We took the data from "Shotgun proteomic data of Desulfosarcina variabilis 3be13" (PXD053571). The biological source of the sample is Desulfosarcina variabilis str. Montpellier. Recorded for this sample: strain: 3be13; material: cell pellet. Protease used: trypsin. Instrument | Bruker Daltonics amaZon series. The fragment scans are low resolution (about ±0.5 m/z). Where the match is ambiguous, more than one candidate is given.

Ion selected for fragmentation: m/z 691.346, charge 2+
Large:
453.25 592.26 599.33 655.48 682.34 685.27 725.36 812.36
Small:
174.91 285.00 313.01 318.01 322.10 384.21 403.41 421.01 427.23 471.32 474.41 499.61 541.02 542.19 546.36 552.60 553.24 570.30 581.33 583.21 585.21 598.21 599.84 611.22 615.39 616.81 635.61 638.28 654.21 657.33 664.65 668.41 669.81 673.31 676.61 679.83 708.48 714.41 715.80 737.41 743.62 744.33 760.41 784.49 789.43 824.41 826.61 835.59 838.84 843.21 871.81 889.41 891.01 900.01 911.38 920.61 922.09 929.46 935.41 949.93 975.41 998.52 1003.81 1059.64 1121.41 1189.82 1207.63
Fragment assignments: 322.10 y2, 384.21 b4, 453.25 y3, 553.24 b5-NH3, 570.30 b5, 581.33 y4, 592.26 y10^2+, 638.28 y5, 657.33 b6, 682.34 precursor-H2O^2+, 725.36 y6, 744.33 b7, 812.36 y7, 911.38 b9-H2O, 929.46 b9, 998.52 y8, 1207.63 b11
Best match: VVNAWSSGQMFR
Reliability: high, 99%
Calculated monoisotopic mass: 1380.6609 Da; Cleavages seen: 9 of 11; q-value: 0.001; Measured neutral mass: 1380.677 Da; Residues whose order the peaks leave open: N3-A4